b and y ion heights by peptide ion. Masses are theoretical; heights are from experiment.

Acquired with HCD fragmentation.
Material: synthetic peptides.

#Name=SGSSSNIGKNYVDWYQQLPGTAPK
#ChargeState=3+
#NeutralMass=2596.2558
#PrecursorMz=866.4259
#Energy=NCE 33
{145.061, 6} (b(2)); {147.113, 18} (y(1)); {244.166, 51} (y(2)); {285.666, 4} (y(6)²⁺); {315.203, 14} (y(3)); {473.272, 8} (y(5)); {570.325, 100} (y(6)); {633.284, 14} (b(7));
{683.409, 21} (y(7)); {811.467, 15} (y(8)); {818.400, 11} (b(9)); {939.526, 22} (y(9)); {1095.506, 10} (b(11)); {1102.589, 10} (y(10)); {1309.602, 13} (b(13)); {1403.695, 7} (y(12))

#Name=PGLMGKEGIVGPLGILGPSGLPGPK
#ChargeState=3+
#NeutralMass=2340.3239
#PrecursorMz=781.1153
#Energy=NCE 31
{147.113, 11} (y(1)); {155.081, 17} (b(2)); {244.166, 7} (y(2)); {268.166, 26} (b(3)); {301.187, 3} (y(3)); {376.719, 18} (y(8)²⁺); {398.240, 51} (y(4)); {399.206, 3} (b(4));
{405.229, 3} (y(9)²⁺); {456.228, 2} (b(5)); {461.771, 5} (y(10)²⁺); {520.284, 6} (b(11)²⁺); {568.345, 7} (y(6)); {568.810, 7} (b(12)²⁺); {584.323, 8} (b(6)); {625.352, 18} (b(13)²⁺);
{651.893, 4} (y(14)²⁺); {653.863, 30} (b(14)²⁺); {655.377, 9} (y(7)); {680.403, 3} (y(15)²⁺); {710.405, 23} (b(15)²⁺); {713.365, 2} (b(7)); {752.430, 66} (y(8)); {766.947, 7} (b(16)²⁺);
{770.387, 6} (b(8)); {795.458, 5} (b(17)²⁺); {809.452, 100} (y(9)); {883.471, 11} (b(9)); {922.536, 56} (y(10)); {972.553, 5} (b(21)²⁺); {982.539, 16} (b(10)); {1039.560, 13} (b(11));
{1092.641, 15} (y(12)); {1306.719, 8} (b(14)); {1419.803, 4} (b(15))

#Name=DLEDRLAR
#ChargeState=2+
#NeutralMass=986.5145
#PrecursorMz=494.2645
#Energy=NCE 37
{175.119, 42} (y(1)); {229.118, 17} (b(2)); {246.156, 9} (y(2)); {258.174, 75} (y(4)²⁺); {315.148, 1} (b(5)²⁺); {315.688, 51} (y(5)²⁺); {358.161, 2} (b(3)); {359.240, 15} (y(3));
{371.690, 3} (b(6)²⁺); {380.209, 6} (y(6)²⁺); {436.751, 100} (y(7)²⁺); {473.188, 1} (b(4)); {515.341, 1} (y(4)); {629.289, 7} (b(5)); {630.368, 1} (y(5)); {742.373, 36} (b(6));
{759.411, 1} (y(6)); {813.410, 5} (b(7))

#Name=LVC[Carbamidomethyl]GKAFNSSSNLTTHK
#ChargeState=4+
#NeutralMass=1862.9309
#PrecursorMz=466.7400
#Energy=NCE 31
{147.113, 59} (y(1)); {213.160, 41} (b(2)); {284.172, 37} (y(2)); {373.190, 8} (b(3)); {385.219, 34} (y(3)); {400.717, 17} (y(7)²⁺); {444.233, 12} (y(8)²⁺); {486.267, 100} (y(4));
{487.749, 12} (y(9)²⁺); {489.247, 10} (b(9)²⁺); {497.923, 10} (y(14)³⁺); {532.763, 9} (b(10)²⁺); {551.267, 38} (y(15)³⁺); {584.290, 19} (y(16)³⁺); {599.351, 38} (y(5)); {618.304, 10} (y(11)²⁺);
{713.394, 29} (y(6)); {746.381, 15} (y(14)²⁺); {800.426, 35} (y(7)); {887.458, 13} (y(8)); {974.490, 11} (y(9))

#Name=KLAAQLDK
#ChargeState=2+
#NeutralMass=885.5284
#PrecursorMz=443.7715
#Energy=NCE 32
{147.113, 100} (y(1)); {242.186, 7} (b(2)); {370.719, 1} (b(7)²⁺); {574.320, 1} (y(5)); {645.357, 3} (y(6)); {740.430, 84} (b(7)); {758.441, 14} (y(7))

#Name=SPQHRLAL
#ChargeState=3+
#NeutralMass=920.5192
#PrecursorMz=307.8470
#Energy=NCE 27
{132.102, 27} (y(1)); {185.092, 5} (b(2)); {203.139, 7} (y(2)); {303.659, 34} (b(5)²⁺); {305.195, 8} (y(5)²⁺); {313.151, 1} (b(3)); {369.224, 3} (y(6)²⁺); {395.720, 8} (b(7)²⁺);
{417.751, 34} (y(7)²⁺); {450.210, 2} (b(4)); {472.324, 17} (y(4)); {609.383, 100} (y(5)); {737.442, 55} (y(6))

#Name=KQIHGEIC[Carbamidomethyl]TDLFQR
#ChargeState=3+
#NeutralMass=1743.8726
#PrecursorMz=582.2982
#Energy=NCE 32
{175.119, 17} (y(1)); {225.627, 1} (y(3)²⁺); {254.156, 6} (b(4)²⁺); {257.161, 3} (b(2)); {282.666, 7} (b(5)²⁺); {303.178, 16} (y(2)); {347.188, 44} (b(6)²⁺); {370.245, 8} (b(3));
{403.730, 23} (b(7)²⁺); {450.246, 56} (y(3)); {470.221, 9} (y(7)²⁺); {483.745, 17} (b(8)²⁺); {507.304, 21} (b(4)); {526.763, 1} (y(8)²⁺); {534.269, 4} (b(9)²⁺); {563.330, 75} (y(4));
{564.325, 21} (b(5)); {591.782, 17} (b(10)²⁺); {648.324, 5} (b(11)²⁺); {678.357, 74} (y(5)); {688.325, 17} (y(11)²⁺); {693.368, 47} (b(6)); {744.867, 2} (y(12)²⁺); {779.405, 100} (y(6));
{806.452, 31} (b(7)); {808.896, 1} (y(13)²⁺); {939.435, 73} (y(7)); {966.483, 5} (b(8)); {1052.519, 13} (y(8)); {1181.562, 3} (y(9)); {1182.557, 8} (b(10)); {1238.583, 11} (y(10))

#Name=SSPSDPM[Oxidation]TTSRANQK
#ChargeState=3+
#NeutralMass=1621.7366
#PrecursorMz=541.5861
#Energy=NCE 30
{147.113, 3} (y(1)); {175.071, 25} (b(2)); {275.171, 1} (y(2)); {453.244, 1} (y(8)²⁺); {526.761, 1} (y(9)²⁺); {575.288, 92} (y(10)²⁺); {632.801, 28} (y(11)²⁺); {676.317, 53} (y(12)²⁺);
{703.385, 2} (y(6)); {724.844, 100} (y(13)²⁺); {804.432, 2} (y(7)); {905.480, 3} (y(8)); {1149.568, 4} (y(10))

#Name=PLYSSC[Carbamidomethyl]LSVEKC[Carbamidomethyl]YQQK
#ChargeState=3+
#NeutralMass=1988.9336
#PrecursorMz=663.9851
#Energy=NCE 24
{147.113, 2} (y(1)); {211.144, 24} (b(2)); {275.171, 1} (y(2)); {374.207, 4} (b(3)); {427.713, 1} (y(6)²⁺); {461.239, 1} (b(4)); {492.234, 1} (y(7)²⁺); {585.285, 1} (y(9)²⁺);
{641.827, 1} (y(10)²⁺); {721.842, 3} (y(11)²⁺); {726.324, 2} (y(5)); {765.358, 6} (y(12)²⁺); {808.874, 25} (y(13)²⁺); {821.386, 1} (b(7)); {854.419, 3} (y(6)); {890.406, 100} (y(14)²⁺);
{946.948, 27} (y(15)²⁺); {983.461, 3} (y(7)); {1082.530, 1} (y(8)); {1169.562, 1} (y(9))

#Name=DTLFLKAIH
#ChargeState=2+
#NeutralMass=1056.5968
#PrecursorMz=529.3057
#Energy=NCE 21
{156.077, 100} (y(1)); {217.082, 24} (b(2)); {269.161, 5} (y(2)); {330.166, 23} (b(3)); {340.198, 16} (y(3)); {364.726, 22} (y(6)²⁺); {421.268, 68} (y(7)²⁺); {468.293, 26} (y(4));
{471.792, 52} (y(8)²⁺); {477.234, 25} (b(4)); {581.377, 48} (y(5)); {590.318, 14} (b(5)); {728.445, 74} (y(6)); {789.451, 16} (b(7)); {841.529, 21} (y(7)); {902.535, 65} (b(8))

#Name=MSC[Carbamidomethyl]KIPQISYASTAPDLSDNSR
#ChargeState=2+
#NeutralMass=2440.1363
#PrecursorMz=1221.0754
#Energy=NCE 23
{376.194, 13} (y(3)); {379.110, 7} (b(3)); {507.205, 26} (b(4)); {578.253, 4} (y(5)); {620.289, 100} (b(5)); {691.337, 22} (y(6)); {903.417, 25} (y(8)); {958.485, 11} (b(8));
{967.976, 4} (y(18)²⁺); {974.454, 8} (y(9)); {1045.517, 4} (b(9)); {1075.501, 5} (y(10)); {1112.039, 5} (y(20)²⁺); {1162.533, 8} (y(11)); {1208.580, 8} (b(10)); {1233.571, 9} (y(12));
{1279.617, 5} (b(11)); {1396.634, 6} (y(13)); {1483.666, 17} (y(14)); {1538.734, 15} (b(14)); {1750.814, 6} (b(16)); {1821.861, 78} (y(17))